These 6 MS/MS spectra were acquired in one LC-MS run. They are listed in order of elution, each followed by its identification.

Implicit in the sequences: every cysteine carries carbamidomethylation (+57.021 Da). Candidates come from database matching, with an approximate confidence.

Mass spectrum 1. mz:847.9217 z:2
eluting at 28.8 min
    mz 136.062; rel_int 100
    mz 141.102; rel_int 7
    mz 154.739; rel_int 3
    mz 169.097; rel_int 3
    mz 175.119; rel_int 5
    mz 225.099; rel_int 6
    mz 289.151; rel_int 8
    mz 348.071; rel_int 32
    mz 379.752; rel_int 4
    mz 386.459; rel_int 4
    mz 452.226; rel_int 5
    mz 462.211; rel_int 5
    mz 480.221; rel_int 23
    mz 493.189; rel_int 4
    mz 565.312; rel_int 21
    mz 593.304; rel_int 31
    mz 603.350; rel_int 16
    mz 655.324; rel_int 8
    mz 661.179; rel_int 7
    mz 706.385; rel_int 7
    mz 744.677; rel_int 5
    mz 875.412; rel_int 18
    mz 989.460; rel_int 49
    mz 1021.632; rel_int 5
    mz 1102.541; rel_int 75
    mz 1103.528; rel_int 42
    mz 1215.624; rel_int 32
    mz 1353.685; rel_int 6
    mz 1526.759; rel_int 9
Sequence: APSSHIINGYAHSNAR
ID confidence: 90%
Mods: none | Formula: C72H111N25O23 | Calculated monoisotopic mass: 1693.8285 Da | Error: +0.2 ppm | Cleavages seen: 7 of 15
Annotation: y10 1102.541, y9 989.460, y11 1215.624, b6 593.304, b5 480.221, a6 565.312, y8 875.412, y14 1526.759, y6 655.324, b7 706.385, a2 141.102, internal SH 225.099, a5 452.226, b5-H2O 462.211, y1 175.119, b2 169.097

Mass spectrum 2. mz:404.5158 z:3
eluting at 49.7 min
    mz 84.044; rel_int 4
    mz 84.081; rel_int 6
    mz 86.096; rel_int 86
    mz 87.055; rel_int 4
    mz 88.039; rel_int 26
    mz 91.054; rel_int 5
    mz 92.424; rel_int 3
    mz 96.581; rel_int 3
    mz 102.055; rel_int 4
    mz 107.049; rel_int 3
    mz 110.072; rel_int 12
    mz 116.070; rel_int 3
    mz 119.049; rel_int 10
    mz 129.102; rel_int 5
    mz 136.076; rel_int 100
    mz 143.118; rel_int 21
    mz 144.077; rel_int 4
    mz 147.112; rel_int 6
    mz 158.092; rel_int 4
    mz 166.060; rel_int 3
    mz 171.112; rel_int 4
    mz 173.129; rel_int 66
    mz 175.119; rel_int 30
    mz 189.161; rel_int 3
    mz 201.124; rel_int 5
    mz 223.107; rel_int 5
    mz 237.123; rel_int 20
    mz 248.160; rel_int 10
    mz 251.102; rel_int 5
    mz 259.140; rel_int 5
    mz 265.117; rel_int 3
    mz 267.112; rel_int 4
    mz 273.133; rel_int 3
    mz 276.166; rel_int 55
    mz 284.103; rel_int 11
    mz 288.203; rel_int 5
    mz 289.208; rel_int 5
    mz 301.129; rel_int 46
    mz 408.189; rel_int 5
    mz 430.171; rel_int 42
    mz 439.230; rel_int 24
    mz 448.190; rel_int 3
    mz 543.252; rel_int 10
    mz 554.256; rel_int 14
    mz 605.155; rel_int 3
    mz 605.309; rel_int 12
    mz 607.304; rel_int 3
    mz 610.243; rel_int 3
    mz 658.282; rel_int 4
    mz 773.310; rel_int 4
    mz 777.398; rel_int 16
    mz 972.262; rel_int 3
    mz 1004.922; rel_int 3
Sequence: YHEIDDYTR
ID confidence: 99%
Mods: none | Formula: C53H74N14O19 | Calculated monoisotopic mass: 1210.5255 Da | Error: +0.1 ppm | Cleavages seen: 7 of 8
Annotation: imm(Y) 136.076, imm(L/I) 86.096, y2 276.166, b2 301.129, b3 430.171, y1 175.119, imm(D) 88.039, y3 439.230, internal YT-CO 237.123, y4 554.256, imm(H) 110.072, b4 543.252, y2-NH3 259.140, imm(E) 102.055, b6 773.310, y1-NH3 158.092, imm(E-H2O) 84.044, b5 658.282, a2 273.133, internal YT 265.117

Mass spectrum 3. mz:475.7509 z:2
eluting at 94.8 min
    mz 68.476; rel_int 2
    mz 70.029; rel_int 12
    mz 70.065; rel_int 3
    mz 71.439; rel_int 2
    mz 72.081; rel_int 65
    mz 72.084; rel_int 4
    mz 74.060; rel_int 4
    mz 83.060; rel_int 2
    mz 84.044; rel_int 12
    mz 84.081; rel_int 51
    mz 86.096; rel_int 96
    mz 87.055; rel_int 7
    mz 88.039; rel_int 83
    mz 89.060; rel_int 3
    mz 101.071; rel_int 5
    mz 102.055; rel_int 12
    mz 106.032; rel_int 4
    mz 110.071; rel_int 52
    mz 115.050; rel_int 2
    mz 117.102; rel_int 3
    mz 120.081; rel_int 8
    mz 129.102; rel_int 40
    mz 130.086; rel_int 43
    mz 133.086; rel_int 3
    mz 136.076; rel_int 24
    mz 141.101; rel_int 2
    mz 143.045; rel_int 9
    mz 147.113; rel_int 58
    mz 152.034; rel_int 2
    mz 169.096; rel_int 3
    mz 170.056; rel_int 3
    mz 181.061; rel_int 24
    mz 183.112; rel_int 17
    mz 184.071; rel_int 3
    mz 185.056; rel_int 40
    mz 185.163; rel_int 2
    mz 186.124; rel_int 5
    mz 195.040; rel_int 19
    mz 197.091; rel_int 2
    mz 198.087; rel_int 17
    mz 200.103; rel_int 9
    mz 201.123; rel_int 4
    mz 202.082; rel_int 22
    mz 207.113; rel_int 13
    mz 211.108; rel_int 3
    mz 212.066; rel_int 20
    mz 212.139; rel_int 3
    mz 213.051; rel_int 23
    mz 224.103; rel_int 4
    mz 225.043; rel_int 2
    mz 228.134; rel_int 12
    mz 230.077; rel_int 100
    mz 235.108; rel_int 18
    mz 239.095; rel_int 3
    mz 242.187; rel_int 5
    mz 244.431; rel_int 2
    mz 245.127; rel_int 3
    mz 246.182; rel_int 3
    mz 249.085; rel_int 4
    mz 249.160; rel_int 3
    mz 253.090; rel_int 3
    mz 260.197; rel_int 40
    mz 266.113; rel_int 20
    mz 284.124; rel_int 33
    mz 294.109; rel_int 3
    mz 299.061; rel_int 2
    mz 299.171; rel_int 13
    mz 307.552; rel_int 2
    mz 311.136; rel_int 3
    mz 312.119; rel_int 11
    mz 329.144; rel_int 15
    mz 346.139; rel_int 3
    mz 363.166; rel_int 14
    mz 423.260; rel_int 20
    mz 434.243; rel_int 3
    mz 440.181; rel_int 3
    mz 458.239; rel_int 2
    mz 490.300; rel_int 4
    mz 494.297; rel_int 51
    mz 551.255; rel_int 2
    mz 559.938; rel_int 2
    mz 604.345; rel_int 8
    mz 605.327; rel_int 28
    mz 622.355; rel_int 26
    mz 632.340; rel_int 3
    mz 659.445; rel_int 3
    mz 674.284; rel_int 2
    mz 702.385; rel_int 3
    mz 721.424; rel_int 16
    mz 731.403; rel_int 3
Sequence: DNVQAYLK
ID confidence: 99%
Mods: none | Formula: C42H67N11O14 | Calculated monoisotopic mass: 949.4869 Da | Error: +0.4 ppm | Cleavages seen: 6 of 7
Annotation: b2 230.077, imm(L/I) 86.096, a1 88.039, imm(V) 72.081, y1 147.113, y4 494.297, imm(K-NH3) 84.081, y1-NH3 130.086, y1-H2O 129.102, y2 260.197, y5-NH3 605.327, y5 622.355, imm(Y) 136.076, b2-NH3 213.051, a2 202.082, y3 423.260, b2-H2O 212.066, internal AY 235.108, y6 721.424, b3 329.144, internal QAY 363.166, internal AY-CO 207.113, internal VQA 299.171, imm(Q-NH3) 84.044, internal VQ 228.134, b3-NH3 312.119, internal QA 200.103, imm(N) 87.055, imm(Q) 101.071, y2-H2O 242.187, b3-H2O 311.136, b4-NH3 440.181, b6-NH3 674.284

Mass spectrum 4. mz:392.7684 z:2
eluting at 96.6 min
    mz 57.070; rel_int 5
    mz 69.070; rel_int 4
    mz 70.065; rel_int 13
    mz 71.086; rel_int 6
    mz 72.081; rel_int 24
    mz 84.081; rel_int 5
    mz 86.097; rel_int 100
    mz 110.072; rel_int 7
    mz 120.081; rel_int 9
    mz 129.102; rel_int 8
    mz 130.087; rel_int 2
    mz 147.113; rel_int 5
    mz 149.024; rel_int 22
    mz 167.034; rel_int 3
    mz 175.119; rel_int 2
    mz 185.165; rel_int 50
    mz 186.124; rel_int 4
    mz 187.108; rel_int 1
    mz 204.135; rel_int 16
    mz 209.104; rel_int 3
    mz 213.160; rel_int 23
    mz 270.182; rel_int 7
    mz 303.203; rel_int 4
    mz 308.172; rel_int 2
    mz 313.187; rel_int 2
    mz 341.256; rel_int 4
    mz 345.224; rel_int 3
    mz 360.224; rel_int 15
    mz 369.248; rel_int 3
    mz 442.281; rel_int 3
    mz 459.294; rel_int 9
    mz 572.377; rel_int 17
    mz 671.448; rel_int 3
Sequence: LVIVGVGK
ID confidence: 99%
Mods: none | Formula: C37H69N9O9 | Calculated monoisotopic mass: 783.5218 Da | Error: +0.5 ppm | Cleavages seen: 7 of 7
Annotation: imm(L/I) 86.097, a2 185.165, imm(V) 72.081, b2 213.160, y6 572.377, y2 204.135, y4 360.224, y5 459.294, y1-H2O 129.102, internal IVG 270.182, y1 147.113, imm(K-NH3) 84.081, y3 303.203, y2-H2O 186.124, internal VIVG 369.248, y7 671.448, internal VGVG 313.187, y1-NH3 130.087, y2-NH3 187.108

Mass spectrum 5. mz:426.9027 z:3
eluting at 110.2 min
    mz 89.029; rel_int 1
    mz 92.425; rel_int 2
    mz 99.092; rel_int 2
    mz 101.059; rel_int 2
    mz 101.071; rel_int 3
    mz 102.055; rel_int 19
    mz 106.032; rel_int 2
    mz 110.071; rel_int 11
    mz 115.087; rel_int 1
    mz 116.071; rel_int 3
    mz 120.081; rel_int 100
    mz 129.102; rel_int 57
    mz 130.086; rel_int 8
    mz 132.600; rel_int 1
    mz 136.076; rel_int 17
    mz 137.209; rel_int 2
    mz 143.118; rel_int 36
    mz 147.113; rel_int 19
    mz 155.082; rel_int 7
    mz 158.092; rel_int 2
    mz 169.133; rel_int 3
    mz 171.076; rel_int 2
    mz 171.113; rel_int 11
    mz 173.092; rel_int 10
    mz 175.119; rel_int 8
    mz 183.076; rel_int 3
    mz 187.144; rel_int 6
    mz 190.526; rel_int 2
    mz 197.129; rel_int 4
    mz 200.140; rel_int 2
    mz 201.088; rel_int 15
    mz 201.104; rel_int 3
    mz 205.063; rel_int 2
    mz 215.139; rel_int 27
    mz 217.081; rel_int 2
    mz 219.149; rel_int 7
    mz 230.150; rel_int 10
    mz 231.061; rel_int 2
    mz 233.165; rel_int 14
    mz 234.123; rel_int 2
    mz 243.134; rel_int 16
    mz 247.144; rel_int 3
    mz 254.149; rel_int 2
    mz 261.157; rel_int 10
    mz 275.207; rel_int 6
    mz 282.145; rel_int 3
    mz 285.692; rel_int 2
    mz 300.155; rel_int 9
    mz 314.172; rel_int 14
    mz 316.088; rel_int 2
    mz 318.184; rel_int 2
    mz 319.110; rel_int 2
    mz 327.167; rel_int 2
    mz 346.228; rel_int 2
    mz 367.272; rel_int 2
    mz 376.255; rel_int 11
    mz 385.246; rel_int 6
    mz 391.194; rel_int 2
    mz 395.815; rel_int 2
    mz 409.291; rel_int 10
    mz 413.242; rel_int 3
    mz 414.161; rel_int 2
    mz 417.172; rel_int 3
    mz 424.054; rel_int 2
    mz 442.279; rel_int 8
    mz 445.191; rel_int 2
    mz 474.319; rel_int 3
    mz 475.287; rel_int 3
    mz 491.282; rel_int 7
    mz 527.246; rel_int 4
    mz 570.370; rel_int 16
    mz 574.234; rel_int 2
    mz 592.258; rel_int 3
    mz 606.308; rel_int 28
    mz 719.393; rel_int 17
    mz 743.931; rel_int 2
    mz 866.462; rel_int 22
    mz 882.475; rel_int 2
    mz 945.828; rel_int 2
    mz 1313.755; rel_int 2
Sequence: IEAVFIDDTKK
ID confidence: 99%
Mods: none | Formula: C58H95N13O19 | Calculated monoisotopic mass: 1277.6867 Da | Error: -0.3 ppm | Cleavages seen: 9 of 10
Annotation: imm(F) 120.081, y1-H2O 129.102, internal AV-CO 143.118, y5 606.308, a2 215.139, y7 866.462, imm(E) 102.055, y1 147.113, y6 719.393, b2 243.134, internal EA 201.088, b3 314.172, internal FI-CO 233.165, y3 376.255, internal AV 171.113, internal FI 261.157, internal TK 230.150, internal EA-CO 173.092, internal EAV 300.155, y1-NH3 130.086, internal VF-CO 219.149, y4 491.282, y2 275.207, a4 385.246, internal EA-H2O 183.076, internal EAV-H2O 282.145, internal VF 247.144, b4 413.242, internal DD 231.061, internal AVF 318.184, internal IDDT 445.191, internal DT 217.081

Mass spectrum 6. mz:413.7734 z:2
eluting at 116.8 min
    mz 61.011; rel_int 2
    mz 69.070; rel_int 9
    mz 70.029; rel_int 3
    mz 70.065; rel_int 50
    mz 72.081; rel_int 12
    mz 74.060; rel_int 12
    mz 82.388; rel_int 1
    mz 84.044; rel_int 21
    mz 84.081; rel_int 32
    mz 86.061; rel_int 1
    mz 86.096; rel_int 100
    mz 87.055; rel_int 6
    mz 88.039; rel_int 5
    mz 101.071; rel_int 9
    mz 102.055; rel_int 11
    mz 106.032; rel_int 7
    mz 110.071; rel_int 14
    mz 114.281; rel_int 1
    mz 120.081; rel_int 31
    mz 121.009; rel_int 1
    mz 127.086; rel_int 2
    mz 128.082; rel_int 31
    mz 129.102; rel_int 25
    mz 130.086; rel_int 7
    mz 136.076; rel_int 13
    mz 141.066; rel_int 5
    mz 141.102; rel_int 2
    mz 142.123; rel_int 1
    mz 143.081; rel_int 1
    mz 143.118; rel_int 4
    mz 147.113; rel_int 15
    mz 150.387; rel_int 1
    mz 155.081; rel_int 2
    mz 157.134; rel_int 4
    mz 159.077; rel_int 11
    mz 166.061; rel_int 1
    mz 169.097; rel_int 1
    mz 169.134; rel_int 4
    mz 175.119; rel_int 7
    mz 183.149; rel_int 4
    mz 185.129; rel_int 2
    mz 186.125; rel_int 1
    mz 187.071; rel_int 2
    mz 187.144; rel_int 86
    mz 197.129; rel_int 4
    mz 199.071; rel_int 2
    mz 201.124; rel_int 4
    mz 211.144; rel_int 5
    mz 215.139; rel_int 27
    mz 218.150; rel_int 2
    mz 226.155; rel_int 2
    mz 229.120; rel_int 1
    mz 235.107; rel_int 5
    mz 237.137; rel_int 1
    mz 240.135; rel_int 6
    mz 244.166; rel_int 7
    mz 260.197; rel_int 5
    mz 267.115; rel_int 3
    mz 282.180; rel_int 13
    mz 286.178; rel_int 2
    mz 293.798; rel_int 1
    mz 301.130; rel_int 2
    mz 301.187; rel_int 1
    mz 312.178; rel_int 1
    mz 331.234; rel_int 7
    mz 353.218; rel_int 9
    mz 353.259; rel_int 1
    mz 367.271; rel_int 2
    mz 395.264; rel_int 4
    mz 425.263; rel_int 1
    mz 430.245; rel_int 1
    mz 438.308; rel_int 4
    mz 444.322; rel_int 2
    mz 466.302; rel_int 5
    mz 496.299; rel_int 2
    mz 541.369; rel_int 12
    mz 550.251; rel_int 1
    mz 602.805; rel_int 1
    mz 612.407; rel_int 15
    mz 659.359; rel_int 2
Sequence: TLAPLAIK
ID confidence: 99%
Mods: none | Formula: C39H71N9O10 | Calculated monoisotopic mass: 825.5324 Da | Error: -0.2 ppm | Cleavages seen: 6 of 7
Annotation: imm(L/I) 86.096, a2 187.144, imm(P) 70.065, imm(K-NH3) 84.081, b2 215.139, y1-H2O 129.102, y6 612.407, y1 147.113, internal LAP 282.180, a1 74.060, y5 541.369, internal APLA 353.218, y1-NH3 130.086, y3 331.234, internal PL 211.144, y2 260.197, internal PL-CO 183.149, internal LAPL 395.264, internal LA-CO 157.134, b2-H2O 197.129, b3 286.178, internal LA 185.129, internal AP-CO 141.102, y4 444.322, internal AP 169.097

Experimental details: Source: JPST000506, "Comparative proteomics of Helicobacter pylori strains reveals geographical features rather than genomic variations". Proteolysis: trypsin.